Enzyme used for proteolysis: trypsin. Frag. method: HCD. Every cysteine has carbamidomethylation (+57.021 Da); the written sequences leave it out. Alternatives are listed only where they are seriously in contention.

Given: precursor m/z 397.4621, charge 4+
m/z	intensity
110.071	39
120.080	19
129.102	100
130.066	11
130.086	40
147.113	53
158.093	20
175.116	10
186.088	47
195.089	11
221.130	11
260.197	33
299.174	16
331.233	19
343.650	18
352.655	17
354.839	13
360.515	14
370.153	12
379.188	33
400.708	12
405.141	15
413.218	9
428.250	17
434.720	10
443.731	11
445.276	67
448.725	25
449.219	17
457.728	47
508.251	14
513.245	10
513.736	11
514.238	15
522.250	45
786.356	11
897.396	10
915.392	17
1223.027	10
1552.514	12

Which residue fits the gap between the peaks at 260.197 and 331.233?
Between the peaks lies a gap of 71.036, matching alanine (A), for which the residue mass is 71.037.

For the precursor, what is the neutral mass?
1585.819 Da; that is (m/z − 1.00728) times 4.

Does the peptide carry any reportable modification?
No, none to report.

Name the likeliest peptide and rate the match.
#1 KTFQGHTNEVNAIK (confident, 99%)

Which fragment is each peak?
110.071 H immonium
120.080 F immonium
129.102 y1-H2O
130.086 y1-NH3
147.113 y1
158.093 internal QG-CO
186.088 internal QG
195.089 internal GH
260.197 y2
299.174 internal NAI
331.233 y3
400.708 b7++
428.250 y4-NH3
445.276 y4
448.725 b8-H2O++
449.219 b8-NH3++
457.728 b8++
513.245 b9-H2O++
513.736 b9-NH3++
522.250 b9++

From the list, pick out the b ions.
b7, b8 and b9.